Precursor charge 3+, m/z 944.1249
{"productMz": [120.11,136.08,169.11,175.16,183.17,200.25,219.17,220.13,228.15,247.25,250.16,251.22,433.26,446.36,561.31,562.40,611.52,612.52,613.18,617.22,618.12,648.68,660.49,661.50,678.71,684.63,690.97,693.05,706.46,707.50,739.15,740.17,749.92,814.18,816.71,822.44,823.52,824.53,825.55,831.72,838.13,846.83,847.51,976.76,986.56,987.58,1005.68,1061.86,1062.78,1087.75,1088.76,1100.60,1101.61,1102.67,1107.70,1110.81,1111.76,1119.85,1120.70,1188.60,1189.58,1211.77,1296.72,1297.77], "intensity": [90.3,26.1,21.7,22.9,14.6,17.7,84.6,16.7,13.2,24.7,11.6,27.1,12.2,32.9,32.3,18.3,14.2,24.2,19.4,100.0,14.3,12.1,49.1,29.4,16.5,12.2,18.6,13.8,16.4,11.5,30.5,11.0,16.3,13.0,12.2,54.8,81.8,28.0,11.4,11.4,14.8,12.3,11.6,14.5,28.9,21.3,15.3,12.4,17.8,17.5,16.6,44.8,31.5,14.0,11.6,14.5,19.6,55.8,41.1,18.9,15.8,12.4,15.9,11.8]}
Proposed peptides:
1. SMKFVDGLM[Oxidation]IHSGDPVNYYVDTAVR [98%]
Mods: oxidation on M9; Intensity explained: 45%; Cleavages seen: 13 of 24; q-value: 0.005; From protein: Small ribosomal subunit protein uS3 (RPS3, P23396); Position in protein: 149-173; Species: Homo sapiens; Measured neutral mass: 2829.353 Da
Annotated peaks: 175.16 (y1 +R); 446.36 (y4 +TAV); 561.31 (y5 +D); 660.49 (y6 +V); 823.52 (y7 +Y); 986.56 (y8 +Y); 1100.60 (y9 +N); 1296.72 (y11 +PV); 706.46 (y12(2+) +D); 846.83 (y15(2+) +HSG); 1119.85 (y20(2+)); 219.17 (b2 +SM); 816.71 (b15(2+)); 838.13 (y15-H2O(2+)); 120.11 (imm F); 136.08 (imm Y); 824.53 (y7 13C); 987.58 (y8 13C); 1101.61 (y9 13C); 1297.77 (y11 13C)

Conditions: Sample from Homo sapiens. The protease here was trypsin. Instrument: Orbitrap Fusion, HCD. Fragments were measured at unit resolution, so match them within 0.5 m/z.